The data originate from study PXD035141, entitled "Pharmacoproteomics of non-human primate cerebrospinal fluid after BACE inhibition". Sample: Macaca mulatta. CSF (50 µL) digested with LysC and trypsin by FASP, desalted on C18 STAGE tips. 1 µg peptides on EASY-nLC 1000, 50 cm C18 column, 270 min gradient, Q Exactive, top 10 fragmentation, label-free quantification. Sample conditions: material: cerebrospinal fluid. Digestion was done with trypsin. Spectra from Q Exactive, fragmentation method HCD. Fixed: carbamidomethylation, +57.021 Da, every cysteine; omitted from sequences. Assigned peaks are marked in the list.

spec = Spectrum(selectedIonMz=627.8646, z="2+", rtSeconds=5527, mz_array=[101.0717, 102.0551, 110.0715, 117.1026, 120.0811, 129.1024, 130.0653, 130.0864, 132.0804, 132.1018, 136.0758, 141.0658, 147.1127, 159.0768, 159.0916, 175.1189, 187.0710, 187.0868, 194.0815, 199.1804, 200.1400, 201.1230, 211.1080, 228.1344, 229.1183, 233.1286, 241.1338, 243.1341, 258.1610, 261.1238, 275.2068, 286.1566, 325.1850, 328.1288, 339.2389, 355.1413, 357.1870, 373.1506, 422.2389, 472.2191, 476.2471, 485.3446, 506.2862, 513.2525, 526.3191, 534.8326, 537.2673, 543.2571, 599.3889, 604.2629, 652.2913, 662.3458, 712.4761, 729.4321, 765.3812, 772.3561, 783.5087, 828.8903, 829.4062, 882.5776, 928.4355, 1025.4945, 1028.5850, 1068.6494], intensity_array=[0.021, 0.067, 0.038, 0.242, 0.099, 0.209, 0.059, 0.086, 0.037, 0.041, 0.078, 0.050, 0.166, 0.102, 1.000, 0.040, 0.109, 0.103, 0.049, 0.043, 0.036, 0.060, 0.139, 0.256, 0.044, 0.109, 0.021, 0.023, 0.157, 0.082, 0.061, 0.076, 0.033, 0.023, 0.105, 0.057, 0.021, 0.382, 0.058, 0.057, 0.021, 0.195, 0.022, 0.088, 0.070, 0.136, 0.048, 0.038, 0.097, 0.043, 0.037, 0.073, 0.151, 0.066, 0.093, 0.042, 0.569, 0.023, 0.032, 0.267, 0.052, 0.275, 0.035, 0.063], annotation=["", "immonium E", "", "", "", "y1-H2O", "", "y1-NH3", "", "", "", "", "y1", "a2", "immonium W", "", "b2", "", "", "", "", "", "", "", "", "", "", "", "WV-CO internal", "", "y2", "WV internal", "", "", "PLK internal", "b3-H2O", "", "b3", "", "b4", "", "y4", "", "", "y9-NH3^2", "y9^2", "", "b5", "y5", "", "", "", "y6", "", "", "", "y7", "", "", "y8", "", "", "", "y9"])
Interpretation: GEWVALNPLKK
Match probability: 99%
Other possibilities: none found
Mods: none
Molecular formula: C59H95N15O15
Theoretical neutral mass: 1253.7132 Da
Backbone bonds with an ion: 8 of 10
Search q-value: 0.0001
Order not shown by the fragments: G1-E2, P8-L9
Probable second peptide in the scan: VQPYLDDFQK, 2+, precursor 626.81. Ions: b2 (228.1344) | b3 (325.1850) | y3 (422.2389) | y4 (537.2673) | y5 (652.2913) | y6 (765.3812) | y7 (928.4355) | y8 (1025.4945)